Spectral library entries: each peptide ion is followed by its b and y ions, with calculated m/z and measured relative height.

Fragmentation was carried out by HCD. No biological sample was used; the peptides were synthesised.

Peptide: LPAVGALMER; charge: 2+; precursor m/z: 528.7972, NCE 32
```
    175.119	10 (y1)
    211.144	100 (b2)
    282.181	75 (b3)
    304.162	14 (y2)
    338.676	2 (y6^2)
    381.250	19 (b4)
    388.210	2 (y7^2)
    435.202	10 (y3)
    472.255	100 (y9^2)
    509.308	2 (b6)
    548.286	11 (y4)
    619.323	72 (y5)
    676.345	90 (y6)
    775.413	69 (y7)
    846.450	66 (y8)
    943.503	23 (y9)
```

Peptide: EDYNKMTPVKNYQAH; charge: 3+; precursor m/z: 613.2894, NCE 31
```
    156.077	100 (y1)
    227.114	19 (y2)
    245.077	12 (b2)
    355.172	5 (y3)
    380.690	10 (y6^2)
    408.140	3 (b3)
    441.687	1 (b7^2)
    478.751	22 (y8^2)
    490.213	2 (b8^2)
    518.236	11 (y4)
    522.183	2 (b4)
    529.275	8 (y9^2)
    594.795	7 (y10^2)
    632.279	32 (y5)
    658.843	9 (y11^2)
    660.816	3 (b11^2)
    715.864	10 (y12^2)
    760.374	22 (y6)
    781.319	4 (b6)
    797.396	9 (y13^2)
    841.896	2 (b14^2)
    854.909	3 (y14^2)
    859.442	4 (y7)
    882.366	9 (b7)
    956.495	12 (y8)
    1057.542	2 (y9)
    1078.487	2 (b9)
    1188.583	2 (y10)
```

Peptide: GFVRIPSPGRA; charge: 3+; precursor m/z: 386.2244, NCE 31
```
    200.619	14 (y4^2)
    205.097	8 (b2)
    230.637	7 (b4^2)
    287.179	3 (b5^2)
    292.661	2 (y6^2)
    303.178	12 (y3)
    335.705	3 (b6^2)
    400.230	84 (y4)
    427.254	14 (y8^2)
    427.748	8 (b8^2)
    460.267	30 (b4)
    476.788	100 (y9^2)
    487.262	14 (y5)
    550.322	3 (y10^2)
    573.351	19 (b5)
    584.315	21 (y6)
    697.399	5 (y7)
    757.436	3 (b7)
```

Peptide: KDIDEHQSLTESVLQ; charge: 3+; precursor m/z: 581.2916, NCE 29
```
    147.076	100 (y1)
    244.129	4 (b2)
    260.160	35 (y2)
    357.213	2 (b3)
    472.240	3 (b4)
    477.220	2 (b8^2)
    533.762	5 (b9^2)
    571.296	1 (y10^2)
    575.304	6 (y5)
    584.286	9 (b10^2)
    648.807	15 (b11^2)
    692.323	44 (b12^2)
    693.331	7 (y12^2)
    738.342	3 (b6)
    741.857	21 (b13^2)
    798.399	12 (b14^2)
    866.400	4 (b7)
    953.432	2 (b8)
    1066.516	4 (b9)
    1167.564	1 (b10)
```